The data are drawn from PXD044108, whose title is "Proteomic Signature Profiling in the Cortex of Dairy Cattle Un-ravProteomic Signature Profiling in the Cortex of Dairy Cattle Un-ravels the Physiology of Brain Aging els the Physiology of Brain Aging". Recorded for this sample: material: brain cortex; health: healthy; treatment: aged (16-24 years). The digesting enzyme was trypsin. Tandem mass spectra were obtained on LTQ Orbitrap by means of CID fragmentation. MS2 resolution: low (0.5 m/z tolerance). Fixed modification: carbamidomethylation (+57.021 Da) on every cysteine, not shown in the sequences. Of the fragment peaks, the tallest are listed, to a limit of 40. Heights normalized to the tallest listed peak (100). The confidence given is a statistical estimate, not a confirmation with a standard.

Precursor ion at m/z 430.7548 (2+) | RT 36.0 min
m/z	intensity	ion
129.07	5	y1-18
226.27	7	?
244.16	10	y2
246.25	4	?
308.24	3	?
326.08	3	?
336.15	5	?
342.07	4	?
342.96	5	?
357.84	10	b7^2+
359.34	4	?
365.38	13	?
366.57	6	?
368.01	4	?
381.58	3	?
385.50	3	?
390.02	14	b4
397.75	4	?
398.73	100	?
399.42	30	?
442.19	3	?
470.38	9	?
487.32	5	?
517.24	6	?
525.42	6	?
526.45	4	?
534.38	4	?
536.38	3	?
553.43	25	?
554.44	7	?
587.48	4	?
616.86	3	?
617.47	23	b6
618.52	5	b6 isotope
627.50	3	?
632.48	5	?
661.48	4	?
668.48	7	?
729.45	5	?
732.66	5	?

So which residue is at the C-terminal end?
That is lysine (K).

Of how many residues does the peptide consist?
Peptide length = 8 residues.

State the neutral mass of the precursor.
859.495 Da [(m/z − 1.00728) × 2].

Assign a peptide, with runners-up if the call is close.
KM(+15.99)GGKVPK
Confidence: probable

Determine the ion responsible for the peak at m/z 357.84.
m/z 357.84, ion b7^2+, the first 7 residues (KMGGKVP), charge 2+.

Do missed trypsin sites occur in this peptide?
Yes, 2; the enzyme did not cut after K1 and K5.